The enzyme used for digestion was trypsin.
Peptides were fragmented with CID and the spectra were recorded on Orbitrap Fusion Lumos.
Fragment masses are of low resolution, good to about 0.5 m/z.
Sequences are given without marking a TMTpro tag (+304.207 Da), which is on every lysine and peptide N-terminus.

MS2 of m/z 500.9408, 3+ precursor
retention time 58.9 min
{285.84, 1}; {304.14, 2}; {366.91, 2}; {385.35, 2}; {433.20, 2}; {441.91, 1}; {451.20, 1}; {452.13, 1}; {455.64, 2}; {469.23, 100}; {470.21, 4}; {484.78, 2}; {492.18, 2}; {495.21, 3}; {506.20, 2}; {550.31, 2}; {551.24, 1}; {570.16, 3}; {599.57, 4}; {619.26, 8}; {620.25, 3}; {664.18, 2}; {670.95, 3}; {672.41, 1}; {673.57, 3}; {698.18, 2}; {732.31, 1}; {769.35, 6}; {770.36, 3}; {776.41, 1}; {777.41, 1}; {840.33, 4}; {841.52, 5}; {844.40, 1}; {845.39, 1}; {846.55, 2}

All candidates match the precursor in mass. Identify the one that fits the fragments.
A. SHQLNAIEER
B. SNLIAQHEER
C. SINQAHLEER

B - SNLIAQHEER. Compare the matched b and y ions: 7 for A, 13 for B and 6 for C.

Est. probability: 99%
Fragment annotation:
433.20: y3 +EER
570.16: y4 +H
769.35: y6 +AQ
385.35: y6++
506.20: b2 +SN
619.26: b3 +L
599.57: b8++
620.25: b3 13C
770.36: y6 13C